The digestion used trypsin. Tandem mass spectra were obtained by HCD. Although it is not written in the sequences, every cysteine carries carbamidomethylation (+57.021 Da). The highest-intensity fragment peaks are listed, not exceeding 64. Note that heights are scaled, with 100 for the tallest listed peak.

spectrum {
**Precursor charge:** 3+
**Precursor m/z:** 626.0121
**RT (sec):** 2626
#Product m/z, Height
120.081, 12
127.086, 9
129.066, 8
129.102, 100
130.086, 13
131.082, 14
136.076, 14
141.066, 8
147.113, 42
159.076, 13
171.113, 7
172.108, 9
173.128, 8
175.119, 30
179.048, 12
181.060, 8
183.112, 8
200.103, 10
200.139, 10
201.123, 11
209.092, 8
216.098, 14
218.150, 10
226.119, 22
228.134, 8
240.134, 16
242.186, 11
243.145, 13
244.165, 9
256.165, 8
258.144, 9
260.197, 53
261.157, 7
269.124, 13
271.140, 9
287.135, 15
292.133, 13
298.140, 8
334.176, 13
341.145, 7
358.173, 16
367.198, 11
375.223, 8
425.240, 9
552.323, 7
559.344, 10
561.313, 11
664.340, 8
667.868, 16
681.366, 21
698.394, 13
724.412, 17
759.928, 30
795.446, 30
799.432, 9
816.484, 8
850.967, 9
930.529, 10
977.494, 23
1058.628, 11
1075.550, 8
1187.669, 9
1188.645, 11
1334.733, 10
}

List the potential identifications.
ASQAALFEKNKELADLK
ID confidence: 0.99

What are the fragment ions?
* 129.102 = y(1)-H2O+
* 260.197 = y(2)+
* 147.113 = y(1)+
* 759.928 = y(13)++
* 795.446 = y(14)++
* 724.412 = y(12)++
* 240.134 = internal EK-H2O
* 358.173 = b(4)+
* 667.868 = y(11)++
* 287.135 = b(3)+
* 216.098 = internal SQ
* 131.082 = a(2)+
* 159.076 = b(2)+
* 130.086 = y(1)-NH3+
* 243.145 = internal KN
* 269.124 = b(3)-H2O+
* 120.081 = Imm-F
* 1058.628 = y(9)+
* 1188.645 = b(11)+
* 242.186 = y(2)-H2O+
* 559.344 = y(5)+
* 930.529 = y(8)+
* 1334.733 = y(11)+
* 200.103 = internal QA
* 258.144 = internal EK
* 1187.669 = y(10)+
* 850.967 = y(15)-NH3++
* 172.108 = internal QA-CO
* 271.140 = internal QAA
* 816.484 = y(7)+
* 375.223 = y(3)+
* 256.165 = internal AAL
* 141.066 = b(2)-H2O+
* 341.145 = b(4)-NH3+

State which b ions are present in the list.
b2, b3, b4 and b11.

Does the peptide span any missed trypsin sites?
2 left uncut: after K9 and K11.

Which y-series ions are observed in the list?
y1, y2, y3, y5, y7, y8, y9, y10, y11, y12, y13 and y14.

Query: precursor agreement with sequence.
By calculation the m/z is 626.0107, which means an error of +2.3 ppm.